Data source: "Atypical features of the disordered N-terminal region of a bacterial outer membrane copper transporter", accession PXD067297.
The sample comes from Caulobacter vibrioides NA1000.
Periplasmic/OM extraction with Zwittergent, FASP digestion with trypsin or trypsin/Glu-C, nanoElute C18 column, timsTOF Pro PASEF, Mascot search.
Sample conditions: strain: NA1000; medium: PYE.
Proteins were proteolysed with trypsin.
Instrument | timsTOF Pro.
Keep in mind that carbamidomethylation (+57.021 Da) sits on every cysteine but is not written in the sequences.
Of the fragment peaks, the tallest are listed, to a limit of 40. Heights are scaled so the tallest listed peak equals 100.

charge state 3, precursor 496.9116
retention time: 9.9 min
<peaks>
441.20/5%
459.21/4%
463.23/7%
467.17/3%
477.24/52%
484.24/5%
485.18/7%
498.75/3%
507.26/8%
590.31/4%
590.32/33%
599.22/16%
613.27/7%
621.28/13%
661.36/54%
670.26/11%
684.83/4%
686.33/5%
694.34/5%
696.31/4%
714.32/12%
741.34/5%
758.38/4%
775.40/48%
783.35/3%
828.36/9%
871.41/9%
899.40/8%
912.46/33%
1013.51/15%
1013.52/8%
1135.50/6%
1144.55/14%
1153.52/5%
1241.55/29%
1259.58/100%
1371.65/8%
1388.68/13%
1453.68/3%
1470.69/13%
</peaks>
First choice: TKDMTHNAISNTR
Assignment confidence: high
Modified residues: none
Elemental formula: C59H101N21O22S
Calculated mass: 1487.7151 Da
Error: -1.4 ppm
Explained intensity: 73%
Cleavages seen: 9 of 12
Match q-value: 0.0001
Protein: TonB-dependent outer membrane receptor (CCNA_01034, A0A0H3C8G9)
Location: 568-580
Organism: Caulobacter vibrioides
Neutral mass: 1487.713 Da
Residues whose order the peaks leave open: S10-R13
Fragment ions:
| m/z | ion |
|---|---|
| 1259.58 | y11 |
| 661.36 | y6 |
| 477.24 | y4 |
| 775.40 | y7 |
| 590.32 | y5 |
| 912.46 | y8 |
| 1013.51 | y9 |
| 1144.55 | y10 |
| 714.32 | b6 |
| 828.36 | b7 |
| 871.41 | a8 |
| 507.26 | y9^2+ |
| 899.40 | b8 |
| 485.18 | internal DMTH |
| 463.23 | y12^3+ |
| 694.34 | y12^2+ |
| 441.20 | b8-H2O^2+ |
| 686.33 | a6 |
| 758.38 | y7-NH3 |
| 696.31 | b6-H2O |
| 498.75 | y9-NH3^2+ |